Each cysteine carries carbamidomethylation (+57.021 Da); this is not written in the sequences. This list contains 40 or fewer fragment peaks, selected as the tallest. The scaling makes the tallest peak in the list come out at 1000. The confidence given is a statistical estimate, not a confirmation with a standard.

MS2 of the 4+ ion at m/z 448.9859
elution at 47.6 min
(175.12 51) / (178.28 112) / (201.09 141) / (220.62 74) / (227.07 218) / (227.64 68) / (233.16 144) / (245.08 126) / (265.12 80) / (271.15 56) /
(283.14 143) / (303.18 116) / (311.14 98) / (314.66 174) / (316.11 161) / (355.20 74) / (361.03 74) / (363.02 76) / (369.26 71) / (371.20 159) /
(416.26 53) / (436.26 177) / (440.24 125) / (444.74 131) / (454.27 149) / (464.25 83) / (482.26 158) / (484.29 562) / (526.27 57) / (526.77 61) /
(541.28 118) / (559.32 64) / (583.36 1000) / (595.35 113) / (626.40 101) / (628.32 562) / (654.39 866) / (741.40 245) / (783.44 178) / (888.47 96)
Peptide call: EGLTVLEYFISTHGAR (99%)
Modifications: none | Formula: C81H125N21O25 | Monoisotopic mass: 1791.9155 Da | Precursor mass error: -0.6 ppm | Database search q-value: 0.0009 | Order not fixed by the main ion series: E1-E7, G14-A15
What each peak is:
175.12,y1
303.18,y3
440.24,y4
220.62,y4²⁺
541.28,y5
271.15,y5²⁺
628.32,y6
314.66,y6²⁺
741.40,y7
371.20,y7²⁺
888.47,y8
444.74,y8²⁺
526.27,y9²⁺
482.26,b5-H2O
595.35,b6-H2O
526.77,y9²⁺ iso1

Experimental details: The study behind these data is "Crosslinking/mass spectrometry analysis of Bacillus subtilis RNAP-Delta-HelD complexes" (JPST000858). The proteins had been digested by trypsin. Instrument: Orbitrap Fusion Lumos.